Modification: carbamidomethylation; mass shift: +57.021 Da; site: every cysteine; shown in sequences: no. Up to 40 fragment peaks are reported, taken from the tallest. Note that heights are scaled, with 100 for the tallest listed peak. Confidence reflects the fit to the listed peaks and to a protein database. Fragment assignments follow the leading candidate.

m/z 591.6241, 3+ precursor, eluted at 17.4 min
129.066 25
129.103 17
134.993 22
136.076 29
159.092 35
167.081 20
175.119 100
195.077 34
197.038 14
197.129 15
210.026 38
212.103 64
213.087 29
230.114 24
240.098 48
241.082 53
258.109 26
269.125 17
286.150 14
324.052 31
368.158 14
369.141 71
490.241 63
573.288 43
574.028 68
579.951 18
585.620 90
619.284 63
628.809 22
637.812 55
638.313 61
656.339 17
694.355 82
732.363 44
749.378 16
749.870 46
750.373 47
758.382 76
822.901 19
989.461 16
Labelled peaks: 175.119 = y(1)+; 585.620 = parent-H2O+++; 694.355 = y(10)++; 758.382 = y(11)++; 369.141 = b(3)-NH3+; 619.284 = y(4)+; 490.241 = y(3)+; 638.313 = y(9)++ isotope; 637.812 = y(9)++; 241.082 = b(2)-NH3+; 240.098 = b(2)-H2O+; 750.373 = y(11)-NH3++ isotope; 749.870 = y(11)-NH3++; 732.363 = y(5)+; 573.288 = y(8)++; 159.092 = imm(W); 258.109 = b(2)+; 230.114 = a(2)+; 628.809 = y(9)-H2O++; 822.901 = y(12)++; 749.378 = y(11)-H2O++; 989.461 = y(7)+; 286.150 = y(2)-H2O+; 368.158 = b(3)-H2O+
Peptide: QEQLEREQLEWER
Confidence: confident, 99%
Runners-up: none
Formula: C75H117N23O27; Calculated monoisotopic mass: 1771.8489 Da; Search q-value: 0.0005; From protein: Protein enabled homolog (ENAH, Q8N8S7); Taxon: Homo sapiens

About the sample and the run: The sample is from Homo sapiens. Sample details: strain: HEK293; material: immunoprecipitated Myc-VASP gel band; genotype: overexpression of Myc-tagged human VASP; treatment: MG-132; dose: 10 µM; time: 1 h; extract: Myc immunoprecipitation. Digestion of the proteins employed trypsin. The instrument was Q Exactive HF, and the fragmentation method was HCD.